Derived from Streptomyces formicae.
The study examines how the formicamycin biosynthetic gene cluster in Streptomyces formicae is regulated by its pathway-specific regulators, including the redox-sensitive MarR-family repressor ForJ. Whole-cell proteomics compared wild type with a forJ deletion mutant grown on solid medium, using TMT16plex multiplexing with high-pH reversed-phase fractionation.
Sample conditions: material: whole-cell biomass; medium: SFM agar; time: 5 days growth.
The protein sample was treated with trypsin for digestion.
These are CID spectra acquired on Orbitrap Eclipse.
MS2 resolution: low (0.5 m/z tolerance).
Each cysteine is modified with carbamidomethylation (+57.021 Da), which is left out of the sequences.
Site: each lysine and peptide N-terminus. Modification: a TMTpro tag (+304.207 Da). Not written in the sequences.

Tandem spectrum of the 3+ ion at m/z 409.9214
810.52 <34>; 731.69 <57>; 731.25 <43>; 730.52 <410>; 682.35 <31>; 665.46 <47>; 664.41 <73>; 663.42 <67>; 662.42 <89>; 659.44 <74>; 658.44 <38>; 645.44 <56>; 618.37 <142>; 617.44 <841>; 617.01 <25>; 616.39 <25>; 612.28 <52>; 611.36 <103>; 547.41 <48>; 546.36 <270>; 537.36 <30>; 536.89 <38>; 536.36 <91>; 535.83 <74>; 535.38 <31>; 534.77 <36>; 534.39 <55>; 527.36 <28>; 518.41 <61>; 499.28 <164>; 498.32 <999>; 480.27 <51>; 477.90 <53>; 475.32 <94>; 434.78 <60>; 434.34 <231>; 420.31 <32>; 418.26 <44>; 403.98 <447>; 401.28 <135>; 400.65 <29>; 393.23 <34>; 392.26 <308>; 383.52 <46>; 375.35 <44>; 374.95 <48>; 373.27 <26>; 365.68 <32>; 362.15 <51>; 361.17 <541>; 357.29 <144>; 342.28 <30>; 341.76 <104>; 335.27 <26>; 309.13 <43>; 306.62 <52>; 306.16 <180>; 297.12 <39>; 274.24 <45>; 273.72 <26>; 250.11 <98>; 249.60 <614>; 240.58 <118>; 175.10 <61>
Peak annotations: y1 (175.10); y4-H2O++ (240.58); y4++ (249.60); y2 (274.24); y5++ (306.16); y6++ (341.76); y3 (361.17); y3 13C (362.15); parent-H2O+++ (403.98); b1 (418.26); b6++ (434.34); b2 (475.32); b7++ (477.90); y4 (498.32); y4 13C (499.28); b8++ (527.36); b3 (546.36); b3 13C (547.41); y5 (611.36); y5 13C (612.28); b4 (617.44); b4 13C (618.37); y6 (682.35); b5 (730.52); y8 (810.52)
Peptide candidates:
* IGAAIHSVR (confidence 99%)
Chemical formula: C48[13C]7H95N15[15N]2O14
Backbone bonds with an ion: 8 of 8
Neutral mass: 1226.742 Da